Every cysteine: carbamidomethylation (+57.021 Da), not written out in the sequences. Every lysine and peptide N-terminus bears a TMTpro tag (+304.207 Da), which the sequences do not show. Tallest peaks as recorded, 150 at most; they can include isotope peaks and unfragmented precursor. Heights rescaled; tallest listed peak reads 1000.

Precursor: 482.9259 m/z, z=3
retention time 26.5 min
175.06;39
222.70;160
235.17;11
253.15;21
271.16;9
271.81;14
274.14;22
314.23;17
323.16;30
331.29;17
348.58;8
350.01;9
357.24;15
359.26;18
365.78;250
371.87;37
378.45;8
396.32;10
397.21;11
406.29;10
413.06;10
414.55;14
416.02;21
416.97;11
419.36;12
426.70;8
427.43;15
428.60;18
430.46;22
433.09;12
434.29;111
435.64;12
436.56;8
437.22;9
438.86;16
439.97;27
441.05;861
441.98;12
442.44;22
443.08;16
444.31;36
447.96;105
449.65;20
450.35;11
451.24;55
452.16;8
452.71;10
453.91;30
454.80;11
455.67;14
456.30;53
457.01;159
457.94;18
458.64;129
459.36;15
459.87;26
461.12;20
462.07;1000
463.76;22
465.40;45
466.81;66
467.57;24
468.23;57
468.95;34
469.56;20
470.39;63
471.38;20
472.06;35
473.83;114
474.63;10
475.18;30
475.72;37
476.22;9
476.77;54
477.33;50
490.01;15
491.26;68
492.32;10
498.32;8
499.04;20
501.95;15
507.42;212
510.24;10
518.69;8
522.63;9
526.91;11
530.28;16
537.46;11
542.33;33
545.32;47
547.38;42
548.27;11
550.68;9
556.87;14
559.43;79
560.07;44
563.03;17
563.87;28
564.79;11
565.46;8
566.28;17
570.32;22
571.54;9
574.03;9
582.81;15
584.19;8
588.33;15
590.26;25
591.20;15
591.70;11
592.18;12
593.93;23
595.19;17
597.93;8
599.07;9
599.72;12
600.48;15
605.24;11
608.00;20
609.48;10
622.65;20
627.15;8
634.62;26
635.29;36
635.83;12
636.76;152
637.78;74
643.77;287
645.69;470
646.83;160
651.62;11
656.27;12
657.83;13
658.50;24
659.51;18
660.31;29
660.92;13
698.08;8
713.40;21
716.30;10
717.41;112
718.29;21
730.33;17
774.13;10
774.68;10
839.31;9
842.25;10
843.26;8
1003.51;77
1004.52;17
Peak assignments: 175.06 [y(1)]; 222.70 [y(3)++]; 365.78 [y(6)++]; 434.29 [b(1)]; 444.31 [y(3)]; 491.26 [b(2)]; 492.32 [b(2) iso1]; 507.42 [y(9)++]; 542.33 [y(4)-NH3]; 559.43 [y(4)]; 570.32 [b(3)-H2O]; 636.76 [b(9)++]; 717.41 [b(4)]; 718.29 [b(4) iso1]; 1003.51 [b(7)]; 1004.52 [b(7) iso1]
Leading candidate: EGPEGNDIRR
Conf.: 0.99
Modified residues: only the fixed ones
Elemental formula: C53[13C]7H100N18[15N]2O21
Matched intensity: 20%
Cleavages seen: 6 of 9
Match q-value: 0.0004
Source protein: AMP deaminase 2 (Ampd2, Q9DBT5)
Protein positions: 769-778
Measured neutral mass: 1445.756 Da
Stretches of unproven order: P3-E4, G5-N6, I8-R9

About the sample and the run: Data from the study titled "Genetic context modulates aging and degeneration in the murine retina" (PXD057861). Derived from Mus musculus. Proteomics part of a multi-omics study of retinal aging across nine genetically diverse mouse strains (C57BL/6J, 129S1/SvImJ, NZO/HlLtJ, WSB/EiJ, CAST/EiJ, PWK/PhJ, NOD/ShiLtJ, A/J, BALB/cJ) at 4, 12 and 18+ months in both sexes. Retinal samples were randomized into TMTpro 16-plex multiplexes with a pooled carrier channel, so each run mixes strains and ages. Conditions of this sample: material: retina; mixed conditions: nine mouse strains at 4, 12 and 18 months, both sexes, plus pooled carrier channel. Digest: trypsin. Spectra were recorded on Orbitrap Eclipse using CID fragmentation. Fragment masses are of low resolution, good to about 0.5 m/z.